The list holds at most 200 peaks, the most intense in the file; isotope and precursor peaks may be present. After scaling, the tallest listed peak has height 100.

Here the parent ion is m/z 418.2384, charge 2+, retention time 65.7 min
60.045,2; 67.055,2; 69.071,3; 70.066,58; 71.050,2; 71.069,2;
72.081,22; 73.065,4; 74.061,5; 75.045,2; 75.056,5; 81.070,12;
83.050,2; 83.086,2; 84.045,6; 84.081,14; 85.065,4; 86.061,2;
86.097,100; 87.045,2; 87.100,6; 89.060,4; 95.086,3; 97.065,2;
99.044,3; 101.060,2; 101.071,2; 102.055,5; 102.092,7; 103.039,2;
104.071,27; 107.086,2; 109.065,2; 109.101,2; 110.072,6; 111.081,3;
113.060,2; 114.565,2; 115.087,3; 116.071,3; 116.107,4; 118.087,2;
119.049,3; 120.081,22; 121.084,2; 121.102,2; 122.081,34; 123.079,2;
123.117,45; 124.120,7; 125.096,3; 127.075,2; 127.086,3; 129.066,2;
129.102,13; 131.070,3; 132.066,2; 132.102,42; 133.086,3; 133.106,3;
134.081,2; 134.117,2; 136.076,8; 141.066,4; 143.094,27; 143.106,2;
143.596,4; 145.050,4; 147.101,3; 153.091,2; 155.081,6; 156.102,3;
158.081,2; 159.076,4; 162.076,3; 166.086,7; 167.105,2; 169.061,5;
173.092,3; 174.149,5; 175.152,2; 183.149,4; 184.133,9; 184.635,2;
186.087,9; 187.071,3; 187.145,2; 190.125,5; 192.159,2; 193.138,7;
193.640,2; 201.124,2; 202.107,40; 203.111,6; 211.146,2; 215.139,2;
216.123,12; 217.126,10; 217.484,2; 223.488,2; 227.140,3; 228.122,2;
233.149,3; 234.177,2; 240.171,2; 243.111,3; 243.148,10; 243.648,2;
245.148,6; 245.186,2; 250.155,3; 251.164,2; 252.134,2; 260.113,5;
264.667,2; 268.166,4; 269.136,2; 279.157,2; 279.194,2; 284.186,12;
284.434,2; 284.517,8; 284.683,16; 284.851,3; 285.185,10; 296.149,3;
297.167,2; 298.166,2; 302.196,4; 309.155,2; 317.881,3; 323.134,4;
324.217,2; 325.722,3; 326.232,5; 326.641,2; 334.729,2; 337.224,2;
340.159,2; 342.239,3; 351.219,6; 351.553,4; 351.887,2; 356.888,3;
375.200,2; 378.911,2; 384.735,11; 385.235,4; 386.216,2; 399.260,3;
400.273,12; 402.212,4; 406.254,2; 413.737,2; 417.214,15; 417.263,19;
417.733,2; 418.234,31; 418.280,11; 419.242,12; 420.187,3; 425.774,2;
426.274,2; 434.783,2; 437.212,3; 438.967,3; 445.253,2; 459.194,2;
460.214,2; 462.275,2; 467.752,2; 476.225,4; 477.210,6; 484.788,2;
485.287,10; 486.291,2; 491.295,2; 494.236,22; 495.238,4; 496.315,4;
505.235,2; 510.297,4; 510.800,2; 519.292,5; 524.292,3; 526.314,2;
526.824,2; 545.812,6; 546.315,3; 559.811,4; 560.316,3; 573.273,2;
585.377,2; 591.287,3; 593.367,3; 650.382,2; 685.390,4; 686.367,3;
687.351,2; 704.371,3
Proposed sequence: GQGPPGPIL
Confidence in the match: very strong, 99%
Modifications: none
Formula: C38H62N10O11
Monoisotopic mass: 834.4600 Da
Backbone bonds with an ion: 7 of 8
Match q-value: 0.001
From protein: Interleukin-27 receptor subunit alpha (IL27RA, Q6UWB1)
Organism: Homo sapiens
Observed mass: 834.462 Da
Residues the ladder does not order: G1-Q2
Fragment matches: 86.097 = imm L/I, 70.066 = imm P, 132.102 = y1, 418.234 = prec^2+, 494.236 = b6, 186.087 = b2, 477.210 = b6-17, 87.100 = imm L/I M+1, 84.045 = imm Q-17, 169.061 = b2-17, 495.238 = b6 M+1, 496.315 = y5, 476.225 = b6-18, 323.134 = b4-17, 268.166 = internal GPI, 704.371 = b8, 399.260 = y4, 593.367 = y6, 686.367 = b8-18, 591.287 = b7, 243.111 = b3, 342.239 = y3, 420.187 = b5-17, 133.106 = y1 M+1, 437.212 = b5, 687.351 = b8-17, 650.382 = y7, 245.186 = y2, 462.275 = internal PPGPI, 71.069 = imm P M+1, 340.159 = b4, 252.134 = internal GPP, 309.155 = internal GPPG, 101.071 = imm Q, 573.273 = b7-18

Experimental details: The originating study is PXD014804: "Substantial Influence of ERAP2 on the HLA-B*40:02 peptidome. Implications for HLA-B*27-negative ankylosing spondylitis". The analysed material came from Homo sapiens. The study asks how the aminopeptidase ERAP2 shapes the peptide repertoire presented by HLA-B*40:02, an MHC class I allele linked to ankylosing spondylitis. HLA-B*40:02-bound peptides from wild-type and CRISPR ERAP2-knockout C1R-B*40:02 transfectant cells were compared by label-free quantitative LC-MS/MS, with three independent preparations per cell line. Experimental condition: strain: HMy2.C1R transfected with HLA-B*40:02; material: B lymphoblastoid cells; extract: HLA class I-bound peptides (W6/32 immunoaffinity, acid elution). Protease treatment was omitted before the peptides were measured. Acquisition details: instrument Q Exactive, fragmentation HCD.